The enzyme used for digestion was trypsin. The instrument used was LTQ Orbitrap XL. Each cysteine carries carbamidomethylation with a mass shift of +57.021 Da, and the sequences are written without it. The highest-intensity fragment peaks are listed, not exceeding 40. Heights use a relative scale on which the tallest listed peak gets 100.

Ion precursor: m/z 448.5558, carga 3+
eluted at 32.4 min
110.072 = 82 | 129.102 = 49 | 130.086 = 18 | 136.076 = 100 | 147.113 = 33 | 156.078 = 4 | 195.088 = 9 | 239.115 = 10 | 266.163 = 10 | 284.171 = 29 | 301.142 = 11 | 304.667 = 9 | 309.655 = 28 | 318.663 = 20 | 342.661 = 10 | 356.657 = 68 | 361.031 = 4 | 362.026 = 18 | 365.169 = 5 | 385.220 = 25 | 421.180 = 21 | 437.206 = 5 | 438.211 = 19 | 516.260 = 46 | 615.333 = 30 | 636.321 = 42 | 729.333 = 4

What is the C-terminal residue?
Lysine, K.

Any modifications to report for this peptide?
No modification to report.

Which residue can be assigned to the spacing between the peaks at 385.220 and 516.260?
With a residue mass of 131.040, methionine (M) matches the gap of 131.040.

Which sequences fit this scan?
KGHDYQVMTHK, probability 0.99

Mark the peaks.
{"147.113": "y1", "284.171": "y2", "385.220": "y3", "516.260": "y4", "615.333": "y5", "438.211": "b4", "301.142": "b5^2", "729.333": "b6", "365.169": "b6^2", "129.102": "y1-H2O", "130.086": "y1-NH3", "266.163": "y2-H2O", "421.180": "b4-NH3", "356.657": "b6-NH3^2", "195.088": "int(GH)", "239.115": "int(TH)", "110.072": "immonium H", "136.076": "immonium Y"}

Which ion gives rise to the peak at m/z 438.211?
The ion observed at m/z 438.211 is b4. It represents the first 4 residues (KGHD), charge 1+.

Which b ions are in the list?
b4, b5 and b6.